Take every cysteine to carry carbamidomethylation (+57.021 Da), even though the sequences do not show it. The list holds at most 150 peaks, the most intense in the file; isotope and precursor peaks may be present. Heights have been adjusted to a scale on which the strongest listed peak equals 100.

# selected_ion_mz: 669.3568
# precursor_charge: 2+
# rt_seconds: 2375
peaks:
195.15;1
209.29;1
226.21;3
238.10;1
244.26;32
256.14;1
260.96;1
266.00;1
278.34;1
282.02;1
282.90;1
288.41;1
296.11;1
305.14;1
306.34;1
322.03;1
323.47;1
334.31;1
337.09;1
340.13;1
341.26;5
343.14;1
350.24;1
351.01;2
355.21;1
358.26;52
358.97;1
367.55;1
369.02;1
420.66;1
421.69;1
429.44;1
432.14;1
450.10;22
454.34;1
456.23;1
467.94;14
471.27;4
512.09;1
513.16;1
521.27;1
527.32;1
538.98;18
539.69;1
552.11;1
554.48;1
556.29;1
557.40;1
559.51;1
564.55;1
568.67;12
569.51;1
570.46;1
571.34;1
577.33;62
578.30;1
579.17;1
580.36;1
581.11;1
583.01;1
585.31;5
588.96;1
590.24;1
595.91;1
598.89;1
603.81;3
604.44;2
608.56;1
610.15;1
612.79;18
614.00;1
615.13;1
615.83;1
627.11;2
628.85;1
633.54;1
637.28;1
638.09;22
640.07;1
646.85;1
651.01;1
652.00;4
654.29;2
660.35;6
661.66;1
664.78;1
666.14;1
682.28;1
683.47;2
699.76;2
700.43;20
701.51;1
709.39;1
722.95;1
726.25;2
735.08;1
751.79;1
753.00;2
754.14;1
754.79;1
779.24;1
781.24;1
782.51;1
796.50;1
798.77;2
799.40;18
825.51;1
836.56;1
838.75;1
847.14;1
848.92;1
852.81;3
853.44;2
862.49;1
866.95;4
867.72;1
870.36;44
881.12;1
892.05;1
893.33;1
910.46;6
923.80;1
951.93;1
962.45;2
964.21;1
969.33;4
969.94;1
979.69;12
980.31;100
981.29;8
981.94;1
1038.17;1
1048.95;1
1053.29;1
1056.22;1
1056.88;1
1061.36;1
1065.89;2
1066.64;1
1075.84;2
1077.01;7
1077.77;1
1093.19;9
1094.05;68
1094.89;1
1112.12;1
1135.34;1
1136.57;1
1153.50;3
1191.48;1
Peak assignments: 244.26: y2 +PK | 358.26: y3 +N | 471.27: y4 +L | 585.31: y5 +N | 700.43: y6 +D | 799.40: y7 +V | 870.36: y8 +A | 969.33: y9 +V | 1153.50: y11 +PS | 577.33: y11²⁺ | 612.79: y12²⁺ +A | 467.94: b5 | 538.98: b6 +A | 638.09: b7 +V | 980.31: b10 +DNL | 226.21: y2-H2O | 603.81: y12-H2O²⁺ | 351.01: b4-H2O | 450.10: b5-H2O | 568.67: y11-H2O²⁺ or y11-NH3²⁺ | 660.35: prec-H2O²⁺ | 701.51: y6 isotope | 981.29: b10 isotope
Leading candidate: [+42.0106]-AAPSVAVDNLNPK (0.99)
Mods: acetylation on the N-terminus
Elemental formula: C58H96N16O20
Matched intensity: 72%
Bond coverage: 10 of 12

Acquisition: Taxonomy: Oryza sativa. enzyme=trypsin. Recorded with CID fragmentation (instrument: LTQ Orbitrap). Expect fragment mass errors of up to 0.5 m/z.